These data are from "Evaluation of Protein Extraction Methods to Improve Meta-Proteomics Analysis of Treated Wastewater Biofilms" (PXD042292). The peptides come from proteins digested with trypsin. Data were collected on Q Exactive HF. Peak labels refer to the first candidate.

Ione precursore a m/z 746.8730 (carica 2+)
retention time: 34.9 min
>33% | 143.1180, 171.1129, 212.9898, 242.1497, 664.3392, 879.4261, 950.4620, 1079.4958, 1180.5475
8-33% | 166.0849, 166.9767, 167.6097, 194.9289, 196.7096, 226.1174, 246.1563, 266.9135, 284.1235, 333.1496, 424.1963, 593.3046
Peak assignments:
- 246.1563: y2 +AR
- 593.3046: y5 +AFE
- 664.3392: y6 +A
- 879.4261: y8 +NT
- 950.4620: y9 +A
- 1079.4958: y10 +E
- 1180.5475: y11 +T
- 171.1129: b2 +AV
- 242.1497: b3 +A
- 143.1180: a2
Candidate: AVAATEANTAAFEAR
Confidence: 0.99
Could also be: nothing close
Calculated mass: 1491.7318 Da; Explained intensity: 69%; Cleavages seen: 9 of 14; From protein: Large ribosomal subunit protein bL9 (rplI, S7WVE4); Position in protein: 36-50; Protein's organism: Acinetobacter junii; Observed mass: 1491.731 Da; Order taken from the database: A1-V2, N8-T9, A11-E13, A14-R15